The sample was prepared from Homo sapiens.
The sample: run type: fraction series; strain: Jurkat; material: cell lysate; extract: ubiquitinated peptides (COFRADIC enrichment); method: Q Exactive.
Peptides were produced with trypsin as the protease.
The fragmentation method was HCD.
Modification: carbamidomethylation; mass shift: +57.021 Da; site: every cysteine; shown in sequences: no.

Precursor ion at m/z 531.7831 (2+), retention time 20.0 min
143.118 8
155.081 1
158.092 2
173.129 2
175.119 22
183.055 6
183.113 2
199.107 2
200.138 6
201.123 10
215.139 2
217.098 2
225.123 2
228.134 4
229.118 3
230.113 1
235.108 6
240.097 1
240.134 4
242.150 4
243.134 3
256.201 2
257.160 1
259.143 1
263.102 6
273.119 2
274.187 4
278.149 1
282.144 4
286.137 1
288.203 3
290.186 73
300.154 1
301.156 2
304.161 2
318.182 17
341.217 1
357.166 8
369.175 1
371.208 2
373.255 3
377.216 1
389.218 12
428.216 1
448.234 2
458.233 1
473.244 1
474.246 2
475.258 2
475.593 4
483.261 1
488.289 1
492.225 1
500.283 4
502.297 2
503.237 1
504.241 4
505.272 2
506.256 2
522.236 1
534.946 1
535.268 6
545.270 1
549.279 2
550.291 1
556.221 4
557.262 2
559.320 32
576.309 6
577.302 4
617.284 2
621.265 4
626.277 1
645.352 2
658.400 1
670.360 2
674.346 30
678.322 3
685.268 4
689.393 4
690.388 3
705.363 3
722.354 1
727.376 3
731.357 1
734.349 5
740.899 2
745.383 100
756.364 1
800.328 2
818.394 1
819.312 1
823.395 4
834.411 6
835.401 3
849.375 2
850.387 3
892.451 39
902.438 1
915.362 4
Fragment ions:
* 175.119 = y1
* 274.187 = y2
* 373.255 = y3
* 502.297 = y4
* 559.320 = y5
* 674.346 = y6
* 745.383 = y7
* 892.451 = y8
* 318.182 = b2
* 389.218 = b3
* 504.241 = b4
* 158.092 = y1-17
* 257.160 = y2-17
* 727.376 = y7-18
* 301.156 = b2-17
* 371.208 = b3-18
* 143.118 = a1
* 290.186 = a2
* 201.123 = EV-28 internal
* 229.118 = EV internal
* 286.137 = GEV internal
Potential peptides:
* (ac)-KFADGEVVR (prob. 0.98)
Mods: acetylation on the N-terminus
Elemental formula: C47H75N13O15
Calculated monoisotopic mass: 1061.5506 Da
Precursor error: +1.0 ppm
Bond coverage: 8 of 8
Protein: Delta(14)-sterol reductase LBR (LBR, Q14739)
Protein positions: 5-13
Taxon: Homo sapiens